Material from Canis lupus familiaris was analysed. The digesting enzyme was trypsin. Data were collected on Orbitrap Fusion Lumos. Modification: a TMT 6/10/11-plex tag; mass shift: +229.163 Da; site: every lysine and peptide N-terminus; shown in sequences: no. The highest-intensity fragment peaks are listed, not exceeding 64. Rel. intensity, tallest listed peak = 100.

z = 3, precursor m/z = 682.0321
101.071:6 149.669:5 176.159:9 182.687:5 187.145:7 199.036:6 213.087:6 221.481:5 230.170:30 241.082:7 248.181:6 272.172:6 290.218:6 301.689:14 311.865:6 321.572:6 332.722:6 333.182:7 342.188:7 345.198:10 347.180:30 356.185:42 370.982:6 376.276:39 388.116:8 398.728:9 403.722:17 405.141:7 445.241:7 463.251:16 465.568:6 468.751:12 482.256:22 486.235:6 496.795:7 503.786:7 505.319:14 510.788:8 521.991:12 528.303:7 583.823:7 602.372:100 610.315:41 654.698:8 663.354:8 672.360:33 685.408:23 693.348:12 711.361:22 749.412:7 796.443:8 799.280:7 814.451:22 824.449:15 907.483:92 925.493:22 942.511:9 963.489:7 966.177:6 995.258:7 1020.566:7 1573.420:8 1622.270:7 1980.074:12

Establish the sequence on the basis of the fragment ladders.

For precursor m/z 682.0321 and charge 3+: neutral mass 2043.074 Da.

y ions, from the C-terminus, starting at water plus a proton (19.018):
y1 376.276: +357.258 = K(+229.16)
y2 505.319: +129.043 = E
y3 602.372: +97.053 = P
y4 749.412: +147.040 = M(+15.99)
Delta (MH+ - last y): 1294.67 = residues left unassigned

Series: b; read from: N-terminus; start: a proton (1.007):
b1 345.198: +344.191 = D with the terminal +229.16
b2 482.256: +137.058 = H
b3 610.315: +128.059 = Q
b4 711.361: +101.046 = T
b5 824.449: +113.088 = L/I
b6 925.493: +101.044 = T

Joining the ladders at b 925.493 and y 749.412: 370.18 = residues left unassigned

Combined: DHQTLT[370.18]M[Oxidation]PEK. These steps give only the mass of each gap. I and L are not distinguished.

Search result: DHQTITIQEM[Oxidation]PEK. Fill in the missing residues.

- IQE: calculated 370.185, observed 370.18
Peptide mass: 2043.071 Da (calculated).

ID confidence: 99%
Ion assignments: 101.071: Q immonium, 230.170: cleaved tag, 301.689: y3²⁺, 345.198: b1, 347.180: b4-H2O²⁺, 356.185: b4²⁺, 376.276: y1, 403.722: b5-H2O²⁺, 463.251: b6²⁺, 482.256: b2, 505.319: y2, 510.788: b7-H2O²⁺, 583.823: b8²⁺, 602.372: y3, 610.315: b3, 685.408: y4-CH4SO, 693.348: b4-H2O, 711.361: b4, 749.412: y4, 814.451: y5-CH4SO, 824.449: b5, 907.483: b6-H2O, 925.493: b6, 942.511: y6-CH4SO, 1020.566: b7-H2O